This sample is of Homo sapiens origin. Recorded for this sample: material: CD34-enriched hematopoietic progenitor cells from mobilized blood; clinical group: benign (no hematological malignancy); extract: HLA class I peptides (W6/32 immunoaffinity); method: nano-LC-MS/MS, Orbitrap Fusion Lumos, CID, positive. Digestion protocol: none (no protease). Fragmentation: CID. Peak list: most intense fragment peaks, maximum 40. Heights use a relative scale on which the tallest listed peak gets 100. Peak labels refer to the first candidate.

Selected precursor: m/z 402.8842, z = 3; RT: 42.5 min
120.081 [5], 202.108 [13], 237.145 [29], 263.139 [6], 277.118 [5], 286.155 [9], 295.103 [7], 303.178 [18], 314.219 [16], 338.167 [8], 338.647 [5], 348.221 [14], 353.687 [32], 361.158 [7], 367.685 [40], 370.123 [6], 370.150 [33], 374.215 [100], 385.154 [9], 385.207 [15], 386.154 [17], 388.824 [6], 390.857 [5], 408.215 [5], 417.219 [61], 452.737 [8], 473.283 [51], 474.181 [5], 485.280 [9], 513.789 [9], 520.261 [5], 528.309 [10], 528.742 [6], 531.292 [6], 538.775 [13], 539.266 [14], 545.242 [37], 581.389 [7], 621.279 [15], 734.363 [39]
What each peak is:
303.178  y(2)
374.215  y(3)
473.283  y(4)
237.145  y(4)++
621.279  b(4)
734.363  b(5)
367.685  b(5)++
417.219  b(6)++
452.737  b(7)++
286.155  y(2)-NH3
408.215  b(6)-H2O++
Match: YRWDIVAQR (prob. 99%)
Modified residues: none
Molecular formula: C55H83N17O14
Monoisotopic mass: 1205.6305 Da
Cleavages seen: 4 of 8
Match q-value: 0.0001
Protein: 2'-5'-oligoadenylate synthase-like protein (OASL, Q15646)